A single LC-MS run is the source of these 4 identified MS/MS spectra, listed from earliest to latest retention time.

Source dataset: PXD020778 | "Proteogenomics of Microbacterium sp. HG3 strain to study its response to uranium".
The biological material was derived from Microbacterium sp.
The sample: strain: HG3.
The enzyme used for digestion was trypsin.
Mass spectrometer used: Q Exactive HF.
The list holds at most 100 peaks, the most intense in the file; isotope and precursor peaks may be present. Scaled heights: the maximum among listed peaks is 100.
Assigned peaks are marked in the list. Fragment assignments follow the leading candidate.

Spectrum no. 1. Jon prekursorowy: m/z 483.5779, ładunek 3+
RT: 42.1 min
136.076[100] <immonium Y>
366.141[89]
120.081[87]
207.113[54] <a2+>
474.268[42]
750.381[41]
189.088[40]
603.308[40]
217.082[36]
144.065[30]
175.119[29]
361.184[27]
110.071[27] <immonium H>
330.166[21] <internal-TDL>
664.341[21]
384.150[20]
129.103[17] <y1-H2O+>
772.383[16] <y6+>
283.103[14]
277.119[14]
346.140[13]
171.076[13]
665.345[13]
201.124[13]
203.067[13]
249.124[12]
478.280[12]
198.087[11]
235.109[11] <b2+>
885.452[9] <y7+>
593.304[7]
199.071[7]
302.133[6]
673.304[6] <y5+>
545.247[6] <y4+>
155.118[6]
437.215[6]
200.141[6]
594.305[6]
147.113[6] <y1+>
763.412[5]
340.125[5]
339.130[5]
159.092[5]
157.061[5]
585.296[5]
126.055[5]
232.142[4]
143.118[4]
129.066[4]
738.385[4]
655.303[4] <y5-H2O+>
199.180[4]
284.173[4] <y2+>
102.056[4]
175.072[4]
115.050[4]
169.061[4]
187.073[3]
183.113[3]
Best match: AYTDLLVQTC[Carbamidomethyl]HK
Estimated confidence: 99%
Error: -0.7 ppm
Cleavages seen: 7 of 11
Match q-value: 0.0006

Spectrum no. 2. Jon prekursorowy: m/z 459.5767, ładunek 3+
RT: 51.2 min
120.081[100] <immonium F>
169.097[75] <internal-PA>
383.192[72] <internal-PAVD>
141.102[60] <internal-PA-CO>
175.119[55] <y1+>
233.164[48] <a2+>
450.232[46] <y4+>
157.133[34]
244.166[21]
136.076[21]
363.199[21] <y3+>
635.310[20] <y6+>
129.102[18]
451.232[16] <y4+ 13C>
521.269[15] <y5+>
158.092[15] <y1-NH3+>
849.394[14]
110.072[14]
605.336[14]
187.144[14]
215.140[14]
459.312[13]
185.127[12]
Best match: IFPAVDVNASSTR
Estimated confidence: 99%
Error: -0.9 ppm
Cleavages seen: 5 of 12
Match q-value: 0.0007

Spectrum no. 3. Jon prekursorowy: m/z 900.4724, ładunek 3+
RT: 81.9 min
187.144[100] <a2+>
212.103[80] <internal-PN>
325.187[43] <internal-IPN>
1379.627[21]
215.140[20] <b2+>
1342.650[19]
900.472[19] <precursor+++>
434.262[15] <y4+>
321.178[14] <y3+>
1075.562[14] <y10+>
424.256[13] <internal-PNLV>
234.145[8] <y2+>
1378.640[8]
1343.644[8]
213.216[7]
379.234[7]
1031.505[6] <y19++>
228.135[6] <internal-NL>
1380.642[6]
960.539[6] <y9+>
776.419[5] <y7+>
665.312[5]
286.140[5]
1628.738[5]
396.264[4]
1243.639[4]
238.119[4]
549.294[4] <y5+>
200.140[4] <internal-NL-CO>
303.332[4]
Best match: TIPNLVNVSSERAQDDLANLDLSSK
Estimated confidence: 90%
Error: +6.7 ppm
Cleavages seen: 9 of 24
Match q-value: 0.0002

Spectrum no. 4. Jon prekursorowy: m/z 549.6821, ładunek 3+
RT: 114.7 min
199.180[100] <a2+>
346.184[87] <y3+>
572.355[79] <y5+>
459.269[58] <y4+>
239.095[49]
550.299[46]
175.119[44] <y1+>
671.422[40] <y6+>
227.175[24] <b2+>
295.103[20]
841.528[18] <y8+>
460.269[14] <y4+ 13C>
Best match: IILGPLAQGLVLLGNR
Estimated confidence: 90%
Error: +0.1 ppm
Cleavages seen: 7 of 15
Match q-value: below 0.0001